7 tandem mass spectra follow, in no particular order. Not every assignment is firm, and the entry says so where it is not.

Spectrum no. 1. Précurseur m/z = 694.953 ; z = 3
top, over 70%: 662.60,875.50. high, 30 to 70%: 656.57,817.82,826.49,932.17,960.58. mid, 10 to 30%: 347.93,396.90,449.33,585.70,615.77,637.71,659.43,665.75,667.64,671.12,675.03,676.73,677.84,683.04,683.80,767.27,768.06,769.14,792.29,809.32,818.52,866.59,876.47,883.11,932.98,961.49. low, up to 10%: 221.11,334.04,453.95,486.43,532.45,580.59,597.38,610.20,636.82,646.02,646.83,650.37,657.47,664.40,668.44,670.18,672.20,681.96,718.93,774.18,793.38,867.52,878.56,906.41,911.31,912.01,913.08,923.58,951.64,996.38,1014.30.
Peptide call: YGLDTSEFTYNPSES[Phospho]HR (toss-up, 50%); else YGLDTSEFTYNPS[Phospho]ESHR (toss-up, 50%)
Same sequence; the site is what is uncertain.
Fragment assignments (best match): 221.11 b2, 334.04 b3, 396.90 y6(2+), 449.33 b4, 453.95 y7(2+), 486.43 y8-H3PO4(2+), 585.70 y9(2+), 597.38 y5-H3PO4, 659.43 y10(2+), 662.60 precursor-H3PO4(3+), 675.03 y11-H3PO4(2+), 767.27 y12(2+), 792.29 y6, 793.38 y6+i, 817.82 y13(2+), 826.49 y14-H3PO4(2+), 875.50 y14(2+), 883.11 y15-H3PO4(2+), 906.41 y7, 932.17 y15(2+), 960.58 y16(2+), 996.38 b9-H2O, 1014.30 b9

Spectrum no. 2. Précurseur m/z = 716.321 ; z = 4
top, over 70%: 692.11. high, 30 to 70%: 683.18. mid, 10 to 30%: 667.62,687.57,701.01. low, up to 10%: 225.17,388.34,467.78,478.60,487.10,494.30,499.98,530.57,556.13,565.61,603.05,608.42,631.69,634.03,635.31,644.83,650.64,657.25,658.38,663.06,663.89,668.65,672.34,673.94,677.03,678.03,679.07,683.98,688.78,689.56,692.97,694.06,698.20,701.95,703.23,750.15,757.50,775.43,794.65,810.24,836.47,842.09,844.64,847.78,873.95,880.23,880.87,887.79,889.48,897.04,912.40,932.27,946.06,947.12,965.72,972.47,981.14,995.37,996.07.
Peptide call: SHLRPPGNISGS[Phospho]QSPPVES[Phospho]PGSYHSK (toss-up, 40%); else SHLRPPGNISGSQS[Phospho]PPVES[Phospho]PGSYHSK (long shot, 35%); else SHLRPPGNIS[Phospho]GSQSPPVES[Phospho]PGSYHSK (long shot, 20%)
Same sequence; the site is what is uncertain.
Fragment assignments (best match): 388.34 y7(2+), 494.30 b4, 683.18 y12(2+), 692.11 precursor-H3PO4(4+), 701.01 b14-H3PO4(2+), 946.06 y17(2+), 972.47 b9, 995.37 b19-H3PO4(2+)

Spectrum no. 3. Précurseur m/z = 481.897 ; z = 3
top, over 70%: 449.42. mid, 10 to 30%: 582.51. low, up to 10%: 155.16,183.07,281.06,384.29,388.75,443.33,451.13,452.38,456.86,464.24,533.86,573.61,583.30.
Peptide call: S[Phospho]LPLKEDFEASK (very likely, 90%)
Matched intensity: 87%; Backbone bonds with an ion: 1 of 11; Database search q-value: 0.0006; Stretches of unproven order: S1-L2, P3-K12
Fragment assignments: 388.75 y10(3+), 449.42 precursor-H3PO4(3+), 582.51 y10(2+)

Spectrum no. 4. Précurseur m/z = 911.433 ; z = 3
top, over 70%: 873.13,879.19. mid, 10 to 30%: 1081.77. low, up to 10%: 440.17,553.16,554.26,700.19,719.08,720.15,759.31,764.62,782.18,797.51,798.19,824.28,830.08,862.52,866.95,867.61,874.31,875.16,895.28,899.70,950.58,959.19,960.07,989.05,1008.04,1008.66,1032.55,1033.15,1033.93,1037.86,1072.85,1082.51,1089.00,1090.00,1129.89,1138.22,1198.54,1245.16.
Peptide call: EDVNIFPEKGS[Phospho]YRELSEIAEQAK (very likely, 90%); else EDVNIFPEKGSYRELS[Phospho]EIAEQAK (long shot, 5%)
Same sequence; the site is what is uncertain.
Matched intensity: 76%; Backbone bonds with an ion: 5 of 22; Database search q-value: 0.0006; Stretches of unproven order: E1-I5, P7-E8, K9-S11, Y12-E14, L15-K23
Fragment assignments (best match): 719.08 y12(2+), 873.13 b14(2+), 879.19 precursor-H3PO4(3+), 895.28 y15(2+), 959.19 y17-H3PO4(2+), 1008.04 y17(2+), 1081.77 y18(2+)

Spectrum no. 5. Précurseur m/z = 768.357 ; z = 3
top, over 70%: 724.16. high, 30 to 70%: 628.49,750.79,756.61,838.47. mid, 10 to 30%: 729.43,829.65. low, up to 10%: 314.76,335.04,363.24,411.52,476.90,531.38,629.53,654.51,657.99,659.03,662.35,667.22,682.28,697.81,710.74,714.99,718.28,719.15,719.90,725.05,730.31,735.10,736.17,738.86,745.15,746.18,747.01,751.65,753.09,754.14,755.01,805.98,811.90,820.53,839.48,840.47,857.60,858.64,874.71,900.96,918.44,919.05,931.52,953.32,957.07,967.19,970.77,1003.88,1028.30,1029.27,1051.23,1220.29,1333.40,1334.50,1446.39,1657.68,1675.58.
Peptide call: QPGS[Phospho]PETNVDDLLQTPPATSR (likely, 65%); else QPGSPET[Phospho]NVDDLLQTPPATSR (long shot, 20%)
Same sequence; the site is what is uncertain.
Fragment assignments (best match): 314.76 y6(2+), 363.24 y3, 531.38 y5, 628.49 y6, 629.53 y6+i, 667.22 b12(2+), 697.81 y13-H2O(2+), 714.99 b13-H2O(2+), 724.16 b13(2+), 729.43 y7, 730.31 y7+i, 738.86 b14-H3PO4(2+), 755.01 y14-H2O(2+), 829.65 b15-H2O(2+), 838.47 b15(2+), 857.60 y8, 858.64 y8+i, 918.44 y17-H2O(2+), 1220.29 b11, 1333.40 b12, 1334.50 b12+i

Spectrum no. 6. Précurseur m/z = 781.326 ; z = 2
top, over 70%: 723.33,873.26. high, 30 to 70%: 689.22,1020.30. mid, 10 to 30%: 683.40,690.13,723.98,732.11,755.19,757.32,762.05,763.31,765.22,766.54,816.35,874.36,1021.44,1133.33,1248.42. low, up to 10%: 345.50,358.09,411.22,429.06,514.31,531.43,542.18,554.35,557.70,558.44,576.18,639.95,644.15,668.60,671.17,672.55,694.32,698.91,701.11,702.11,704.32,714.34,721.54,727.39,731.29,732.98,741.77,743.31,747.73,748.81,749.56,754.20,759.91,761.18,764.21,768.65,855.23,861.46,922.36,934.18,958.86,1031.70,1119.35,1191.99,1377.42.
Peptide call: ALEDLFGDEETS[Phospho]R (likely, 70%); else ALEDLFGDEET[Phospho]SR (long shot, 30%)
Same sequence; the site is what is uncertain.
Fragment assignments (best match): 411.22 b4-H2O, 429.06 b4, 514.31 a5, 542.18 b5, 671.17 b6-H2O, 689.22 b6 or y11(2+), 701.11 y5, 702.11 y5+i, 732.11 precursor-H3PO4(2+), 816.35 y6, 855.23 y7-H2O, 861.46 b8, 873.26 y7, 874.36 y7+i, 922.36 y8-H3PO4, 1020.30 y8, 1021.44 y8+i, 1119.35 b10, 1133.33 y9, 1248.42 y10, 1377.42 y11

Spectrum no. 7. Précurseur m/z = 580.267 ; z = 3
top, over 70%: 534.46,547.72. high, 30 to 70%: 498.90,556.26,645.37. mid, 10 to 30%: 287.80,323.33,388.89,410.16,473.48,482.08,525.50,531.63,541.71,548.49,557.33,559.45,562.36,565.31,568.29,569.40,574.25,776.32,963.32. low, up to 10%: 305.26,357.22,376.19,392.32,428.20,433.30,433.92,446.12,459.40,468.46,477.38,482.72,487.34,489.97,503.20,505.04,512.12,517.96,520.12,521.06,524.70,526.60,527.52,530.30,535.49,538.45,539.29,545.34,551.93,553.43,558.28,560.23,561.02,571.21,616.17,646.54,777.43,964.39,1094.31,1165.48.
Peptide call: S[Phospho]PTHIPSYMAPTASAK (very likely, 90%); else SPT[Phospho]HIPSYMAPTASAK (long shot, 5%)
Same sequence; the site is what is uncertain.
Matched intensity: 63%; Backbone bonds with an ion: 9 of 15; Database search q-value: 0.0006; Stretches of unproven order: S1-H4, S7-Y8, S14-K16
Fragment assignments (best match): 287.80 y6(2+), 305.26 y3, 323.33 y7(2+), 357.22 b6(2+), 376.19 y4, 388.89 y8(2+), 433.30 b8-H3PO4(2+), 477.38 y5, 482.08 b8(2+), 498.90 b9-H3PO4(2+), 503.20 b4, 534.46 b10-H3PO4(2+), 547.72 precursor-H3PO4(3+), 553.43 y11-H2O(2+), 556.26 y6-H2O, 557.33 y6-H2O+i, 562.36 y11(2+), 574.25 y6, 616.17 b5, 645.37 y7, 646.54 y7+i, 776.32 y8, 777.43 y8+i, 963.32 b8, 964.39 b8+i, 1094.31 b9, 1165.48 b10

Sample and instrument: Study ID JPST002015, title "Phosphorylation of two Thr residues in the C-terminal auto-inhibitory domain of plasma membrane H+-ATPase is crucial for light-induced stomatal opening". Sample species: Arabidopsis thaliana. Protease for the digest: trypsin. Acquired on LTQ Orbitrap. Low-resolution MS/MS; allow 0.5 m/z on fragment masses.